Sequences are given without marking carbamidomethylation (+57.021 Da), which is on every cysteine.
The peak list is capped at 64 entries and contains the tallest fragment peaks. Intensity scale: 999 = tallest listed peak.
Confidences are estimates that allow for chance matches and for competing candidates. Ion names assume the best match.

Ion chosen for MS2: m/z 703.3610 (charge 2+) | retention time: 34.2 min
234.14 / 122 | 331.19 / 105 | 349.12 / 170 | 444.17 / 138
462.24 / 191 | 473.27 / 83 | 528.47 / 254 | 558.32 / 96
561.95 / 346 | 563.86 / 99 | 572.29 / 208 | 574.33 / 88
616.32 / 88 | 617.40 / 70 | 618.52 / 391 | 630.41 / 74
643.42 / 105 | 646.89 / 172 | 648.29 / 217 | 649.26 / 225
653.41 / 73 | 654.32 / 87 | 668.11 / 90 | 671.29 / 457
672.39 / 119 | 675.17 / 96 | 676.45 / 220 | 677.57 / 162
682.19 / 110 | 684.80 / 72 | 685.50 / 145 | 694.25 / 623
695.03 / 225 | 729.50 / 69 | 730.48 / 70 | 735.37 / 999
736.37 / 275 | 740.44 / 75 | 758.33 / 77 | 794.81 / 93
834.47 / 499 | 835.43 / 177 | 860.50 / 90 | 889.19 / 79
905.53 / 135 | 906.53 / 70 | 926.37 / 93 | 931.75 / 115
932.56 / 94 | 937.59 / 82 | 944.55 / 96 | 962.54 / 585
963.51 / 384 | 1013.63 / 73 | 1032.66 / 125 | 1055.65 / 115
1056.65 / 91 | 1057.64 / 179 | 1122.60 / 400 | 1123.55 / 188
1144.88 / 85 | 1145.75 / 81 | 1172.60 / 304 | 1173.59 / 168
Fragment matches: 234.14 is y2, 331.19 is y3-H2O, 349.12 is y3, 444.17 is b4, 462.24 is y4, 473.27 is a5, 561.95 is y10++, 572.29 is b6, 618.52 is y11++, 630.41 is y5-H2O, 646.89 is y12++, 648.29 is y5, 653.41 is b7-H2O, 671.29 is b7, 672.39 is b7 M+1, 694.25 is precursor-H2O++, 730.48 is a8, 735.37 is y6, 736.37 is y6 M+1, 740.44 is b8-H2O, 758.33 is b8, 834.47 is y7, 835.43 is y7 M+1, 905.53 is y8, 906.53 is y8 M+1, 926.37 is b9-H2O, 944.55 is b9, 962.54 is y9, 963.51 is y9 M+1, 1057.64 is b10, 1122.60 is y10, 1123.55 is y10 M+1, 1172.60 is b11, 1173.59 is b11 M+1
Likeliest peptide: LGLCGAVSWLDSK - 99%
PTMs: only the fixed ones
Precursor mass error: +0.2 ppm
Matched intensity: 71%
Bonds covered: 11 of 12
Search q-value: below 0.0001
Precursor neutral mass: 1404.707 Da
Residues whose order the peaks leave open: S12-K13

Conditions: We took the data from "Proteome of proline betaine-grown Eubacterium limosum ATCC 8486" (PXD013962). The specimen is from Eubacterium limosum. Sample conditions: strain: ATCC 8486; material: cells; medium: defined medium with 50 mM proline betaine; treatment: growth substrate proline betaine. Digestion of the proteins employed trypsin. Acquisition instrument: Orbitrap Fusion. Fragment masses are of low resolution, good to about 0.5 m/z.